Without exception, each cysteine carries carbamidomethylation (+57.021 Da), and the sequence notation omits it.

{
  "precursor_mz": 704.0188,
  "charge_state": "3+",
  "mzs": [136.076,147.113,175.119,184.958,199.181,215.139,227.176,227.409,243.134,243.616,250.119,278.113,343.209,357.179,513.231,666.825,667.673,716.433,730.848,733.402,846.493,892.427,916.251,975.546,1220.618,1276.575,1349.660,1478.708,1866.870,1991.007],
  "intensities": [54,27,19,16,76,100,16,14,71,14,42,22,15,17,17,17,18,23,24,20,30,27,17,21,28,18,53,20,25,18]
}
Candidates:
* LENYIQENMELTDKLEK: secure, 99%
Chemical formula: C91H148N22O33S | Monoisotopic mass: 2109.0300 Da | Backbone bonds with an ion: 8 of 16 | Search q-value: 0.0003 | Stretches of unproven order: L1-E2, Y4-Q6, N8-M9, T12-E16
Fragment ions:
mz,ion
147.113,y1+
733.402,y6+
846.493,y7+
975.546,y8+
1220.618,y10+
1349.660,y11+
243.134,b2+
357.179,b3+
666.825,y11-NH3++
730.848,y12-NH3++
215.139,a2+
250.119,int. NY-CO
278.113,int. NY
136.076,imm Y

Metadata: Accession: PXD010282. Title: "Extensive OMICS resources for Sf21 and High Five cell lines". Species in the dataset: Spodoptera frugiperda and Trichoplusia ni. The proteins were cleaved with trypsin. Note that fragments of known charge are reported as if singly charged.